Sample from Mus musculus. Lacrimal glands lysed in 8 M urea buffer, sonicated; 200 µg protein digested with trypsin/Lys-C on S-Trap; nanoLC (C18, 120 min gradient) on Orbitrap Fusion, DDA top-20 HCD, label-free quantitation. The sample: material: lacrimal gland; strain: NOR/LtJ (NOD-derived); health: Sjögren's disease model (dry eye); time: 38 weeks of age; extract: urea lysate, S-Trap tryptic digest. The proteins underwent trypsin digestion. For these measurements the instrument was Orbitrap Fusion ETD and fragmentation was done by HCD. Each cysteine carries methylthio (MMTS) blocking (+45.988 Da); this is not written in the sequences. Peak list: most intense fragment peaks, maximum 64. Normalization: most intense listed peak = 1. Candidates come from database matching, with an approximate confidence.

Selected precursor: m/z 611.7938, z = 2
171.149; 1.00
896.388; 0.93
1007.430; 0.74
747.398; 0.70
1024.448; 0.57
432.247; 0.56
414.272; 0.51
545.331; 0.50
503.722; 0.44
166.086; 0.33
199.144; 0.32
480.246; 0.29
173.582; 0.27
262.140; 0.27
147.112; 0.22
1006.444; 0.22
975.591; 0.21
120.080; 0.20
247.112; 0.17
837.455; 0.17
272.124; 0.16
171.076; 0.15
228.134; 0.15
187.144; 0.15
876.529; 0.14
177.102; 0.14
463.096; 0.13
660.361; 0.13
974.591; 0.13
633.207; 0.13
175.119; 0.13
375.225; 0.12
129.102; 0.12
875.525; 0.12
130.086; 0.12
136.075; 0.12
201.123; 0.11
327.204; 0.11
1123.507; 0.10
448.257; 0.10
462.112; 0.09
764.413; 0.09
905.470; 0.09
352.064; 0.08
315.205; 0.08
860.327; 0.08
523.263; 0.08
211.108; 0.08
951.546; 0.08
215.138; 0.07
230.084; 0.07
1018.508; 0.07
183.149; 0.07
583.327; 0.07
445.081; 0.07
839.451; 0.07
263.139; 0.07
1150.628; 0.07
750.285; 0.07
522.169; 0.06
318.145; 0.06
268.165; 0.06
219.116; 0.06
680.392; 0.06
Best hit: VVQCSDLGLDK, probability 0.99
Mods: only the fixed ones
Chemical formula: C50H87N13O18S2
Theoretical neutral mass: 1221.5733 Da
Intensity explained: 57%
From protein: Decorin (Dcn, P28654)
Protein's organism: Mus musculus
Order not fixed by the main ion series: none
Matched peaks: 147.112 [y1]; 262.140 [y2]; 375.225 [y3]; 432.247 [y4]; 545.331 [y5]; 660.361 [y6]; 747.398 [y7]; 896.388 [y8]; 1024.448 [y9]; 1123.507 [y10]; 199.144 [b2]; 327.204 [b3]; 129.102 [y1-H2O]; 130.086 [y1-NH3]; 1006.444 [y9-H2O]; 1007.430 [y9-NH3]; 503.722 [y9-H2O 2+]; 171.149 [a2]; 228.134 [int(VQ)]; 352.064 [int(CSD)]